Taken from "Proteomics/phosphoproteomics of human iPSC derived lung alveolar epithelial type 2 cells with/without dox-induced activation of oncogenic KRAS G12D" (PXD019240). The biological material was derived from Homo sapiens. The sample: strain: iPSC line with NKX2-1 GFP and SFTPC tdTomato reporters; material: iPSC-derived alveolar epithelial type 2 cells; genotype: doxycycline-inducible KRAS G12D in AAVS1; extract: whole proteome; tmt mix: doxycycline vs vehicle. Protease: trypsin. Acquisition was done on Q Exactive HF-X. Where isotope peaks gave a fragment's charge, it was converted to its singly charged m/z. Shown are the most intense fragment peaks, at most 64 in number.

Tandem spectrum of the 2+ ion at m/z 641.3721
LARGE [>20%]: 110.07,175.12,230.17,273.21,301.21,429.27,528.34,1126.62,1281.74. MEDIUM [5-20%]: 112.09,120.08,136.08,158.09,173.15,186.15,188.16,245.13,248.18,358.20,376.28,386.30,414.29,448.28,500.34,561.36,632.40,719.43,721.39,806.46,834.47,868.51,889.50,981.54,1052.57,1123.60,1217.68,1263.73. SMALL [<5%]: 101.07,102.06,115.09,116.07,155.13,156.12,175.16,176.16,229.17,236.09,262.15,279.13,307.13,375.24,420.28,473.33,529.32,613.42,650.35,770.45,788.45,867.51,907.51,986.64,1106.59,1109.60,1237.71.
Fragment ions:
112.09	immonium R-NH3
120.08	immonium F
158.09	y1-NH3
175.12	y1
230.17	cleaved tag
245.13	y2-NH3
262.15	y2
273.21	a1
301.21	b1
375.24	y3
420.28	a2
448.28	b2
561.36	b3
632.40	b4
650.35	y6
719.43	b5
721.39	y7
788.45	b6-H2O
806.46	b6
834.47	y8
889.50	b7-H2O
907.51	b7
981.54	y9
1281.74	prec
Interpretation: [+229.1629]-AFIASSTLSR (99%)
Chemical formula: C54[13C]4H97N14[15N]O17
Monoisotopic mass: 1280.7291 Da
Precursor mass error: +0.4 ppm
Share of listed intensity explained: 57%
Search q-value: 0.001
Order taken from the database: none